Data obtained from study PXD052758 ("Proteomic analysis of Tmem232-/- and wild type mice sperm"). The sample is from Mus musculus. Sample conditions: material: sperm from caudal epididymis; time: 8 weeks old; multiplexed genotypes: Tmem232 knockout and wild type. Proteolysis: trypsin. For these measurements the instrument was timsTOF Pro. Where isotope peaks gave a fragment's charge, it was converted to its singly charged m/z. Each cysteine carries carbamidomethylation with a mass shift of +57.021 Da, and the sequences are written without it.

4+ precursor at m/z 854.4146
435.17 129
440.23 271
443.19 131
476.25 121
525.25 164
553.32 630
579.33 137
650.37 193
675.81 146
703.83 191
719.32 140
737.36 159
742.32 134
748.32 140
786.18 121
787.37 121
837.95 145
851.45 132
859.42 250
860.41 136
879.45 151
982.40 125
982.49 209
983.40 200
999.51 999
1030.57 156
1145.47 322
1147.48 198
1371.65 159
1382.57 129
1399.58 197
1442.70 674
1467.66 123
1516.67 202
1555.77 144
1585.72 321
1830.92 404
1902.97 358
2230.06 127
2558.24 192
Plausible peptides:
1. FTTTCHYAYPASLALYLAQQDPYWLHQR, probability 90%
Formula: C159H224N40O43S
Monoisotopic mass: 3413.6292 Da
Intensity explained: 37%
Protein match: Protein SPMIP9 (Spmip9, Q9DAG4)
Taxon: Mus musculus
Order taken from the database: F1-A8, P10-A14, Y16-D21, P22-W24, L25-R28
Peak labels: 443.19 = internal AQQD; 476.25 = internal YLAQ; 553.32 = y4; 859.42 = y13++; 982.40 = b8; 982.49 = y7-NH3; 999.51 = y7; 1145.47 = b9; 1382.57 = b12-H2O; 1830.92 = y14